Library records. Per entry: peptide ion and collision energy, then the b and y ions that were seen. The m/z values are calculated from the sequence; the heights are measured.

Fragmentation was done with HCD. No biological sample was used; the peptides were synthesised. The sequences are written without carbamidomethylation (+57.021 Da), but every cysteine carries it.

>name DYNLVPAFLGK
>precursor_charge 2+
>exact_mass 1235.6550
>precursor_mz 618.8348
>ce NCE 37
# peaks
[147.113] 7 "y1" / [204.134] 21 "y2" / [268.166] 6 "y5 2+" / [279.098] 41 "b2" / [316.692] 2 "y6 2+" / [317.218] 27 "y3" / [393.140] 54 "b3" / [464.287] 24 "y4" /
[506.225] 11 "b4" / [535.324] 8 "y5" / [632.377] 100 "y6" / [731.445] 27 "y7" / [844.529] 5 "y8" / [958.572] 3 "y9"

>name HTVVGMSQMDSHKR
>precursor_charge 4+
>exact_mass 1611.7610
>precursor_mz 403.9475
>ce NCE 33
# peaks
[175.119] 88 "y1" / [220.640] 5 "y3 2+" / [239.114] 100 "b2" / [264.156] 35 "y4 2+" / [303.214] 32 "y2" / [321.670] 17 "y5 2+" / [338.182] 87 "b3" / [356.676] 3 "b7 2+" /
[387.190] 51 "y6 2+" / [437.251] 15 "b4" / [440.273] 18 "y3" / [486.225] 14 "b9 2+" / [494.272] 97 "b5" / [494.735] 77 "y8 2+" / [527.305] 67 "y4" / [560.255] 5 "y9 2+" /
[588.766] 13 "y10 2+" / [625.313] 20 "b6" / [642.332] 85 "y5" / [773.372] 96 "y6" / [901.431] 14 "y7" / [988.463] 11 "y8"

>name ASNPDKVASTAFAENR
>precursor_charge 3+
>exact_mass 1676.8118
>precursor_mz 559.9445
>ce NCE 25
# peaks
[159.076] 8 "b2" / [175.119] 2 "y1" / [245.124] 2 "y4 2+" / [273.119] 8 "b3" / [289.162] 10 "y2" / [318.659] 25 "y5 2+" / [354.177] 5 "y6 2+" / [356.685] 2 "b7 2+" /
[370.172] 1 "b4" / [392.203] 4 "b8 2+" / [404.701] 4 "y7 2+" / [418.204] 25 "y3" / [435.719] 2 "b9 2+" / [448.217] 2 "y8 2+" / [485.199] 2 "b5" / [486.243] 5 "b10 2+" /
[489.242] 64 "y4" / [521.762] 6 "b11 2+" / [533.270] 1 "y10 2+" / [595.296] 2 "b12 2+" / [597.317] 3 "y11 2+" / [613.294] 3 "b6" / [630.815] 1 "b13 2+" / [636.310] 100 "y5" /
[654.831] 2 "y12 2+" / [695.336] 2 "b14 2+" / [703.357] 44 "y13 2+" / [707.347] 27 "y6" / [712.362] 8 "b7" / [760.379] 11 "y14 2+" / [783.400] 10 "b8" / [803.895] 3 "y15 2+" /
[808.395] 6 "y7" / [870.432] 6 "b9" / [895.427] 7 "y8" / [966.464] 4 "y9" / [971.479] 7 "b10" / [1042.516] 11 "b11" / [1065.532] 1 "y10" / [1189.585] 1 "b12"

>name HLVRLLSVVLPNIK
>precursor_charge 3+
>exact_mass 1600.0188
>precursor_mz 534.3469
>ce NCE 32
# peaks
[147.113] 63 "y1" / [251.150] 30 "b2" / [260.197] 19 "y2" / [366.748] 13 "b6 2+" / [374.240] 3 "y3" / [410.264] 20 "b7 2+" / [435.276] 19 "y8 2+" / [459.798] 41 "b8 2+" /
[471.293] 60 "y4" / [509.332] 100 "b9 2+" / [548.360] 21 "y10 2+" / [565.874] 53 "b10 2+" / [584.377] 19 "y5" / [614.400] 4 "b11 2+" / [671.422] 16 "b12 2+" / [675.945] 54 "y12 2+" /
[683.445] 22 "y6" / [732.487] 65 "y13 2+" / [732.488] 65 "b6" / [782.513] 5 "y7" / [819.520] 12 "b7" / [869.545] 10 "y8" / [918.588] 21 "b8" / [1017.657] 35 "b9" /
[1130.741] 43 "b10" / [1341.837] 4 "b12"

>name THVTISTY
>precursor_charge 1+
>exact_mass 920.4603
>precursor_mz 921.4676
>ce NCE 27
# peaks
[182.081] 1 "y1" / [239.114] 82 "b2" / [338.182] 100 "b3" / [370.161] 4 "y3" / [439.230] 62 "b4" / [483.245] 2 "y4" / [552.314] 42 "b5" / [584.293] 3 "y5" /
[639.346] 28 "b6" / [683.361] 5 "y6" / [740.394] 9 "b7" / [820.420] 4 "y7"